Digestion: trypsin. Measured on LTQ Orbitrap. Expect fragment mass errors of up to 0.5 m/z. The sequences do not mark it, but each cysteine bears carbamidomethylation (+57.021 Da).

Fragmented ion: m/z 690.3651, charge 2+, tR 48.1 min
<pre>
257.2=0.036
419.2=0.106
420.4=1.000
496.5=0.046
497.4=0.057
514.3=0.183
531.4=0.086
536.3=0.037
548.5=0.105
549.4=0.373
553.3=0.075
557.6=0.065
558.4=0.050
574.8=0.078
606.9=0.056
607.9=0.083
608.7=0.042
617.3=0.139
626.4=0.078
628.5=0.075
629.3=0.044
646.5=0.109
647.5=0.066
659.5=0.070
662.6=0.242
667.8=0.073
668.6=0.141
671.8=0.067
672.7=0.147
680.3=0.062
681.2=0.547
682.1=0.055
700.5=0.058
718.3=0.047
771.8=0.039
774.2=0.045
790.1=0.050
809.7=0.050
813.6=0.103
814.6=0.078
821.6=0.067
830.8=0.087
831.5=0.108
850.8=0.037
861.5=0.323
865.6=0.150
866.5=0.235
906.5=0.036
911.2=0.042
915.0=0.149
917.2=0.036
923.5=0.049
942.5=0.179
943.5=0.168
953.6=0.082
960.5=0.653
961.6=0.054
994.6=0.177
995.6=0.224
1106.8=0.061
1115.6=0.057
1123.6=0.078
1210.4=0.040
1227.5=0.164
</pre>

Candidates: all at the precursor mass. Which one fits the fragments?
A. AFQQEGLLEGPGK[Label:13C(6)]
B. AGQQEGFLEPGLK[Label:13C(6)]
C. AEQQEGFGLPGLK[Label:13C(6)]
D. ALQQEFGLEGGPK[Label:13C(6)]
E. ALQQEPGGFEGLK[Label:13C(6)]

Answer: B, AGQQEGFLEPGLK[Label:13C(6)]. b and y ions that find a matching peak: 2 for A, 14 for B, 5 for C, 2 for D and 2 for E.

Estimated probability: 99%
Ions assigned: y4 420.4, y5 549.4, y6 662.6, y8 866.5, y9 995.6, y11++ 626.4, b3 257.2, b5 514.3, b7 718.3, b8 831.5, b9 960.5, y5-H2O 531.4, b5-NH3 497.4, b6-H2O 553.3, b8-H2O 813.6, b9-H2O 942.5, parent-H2O++ 681.2, b9 isotope 961.6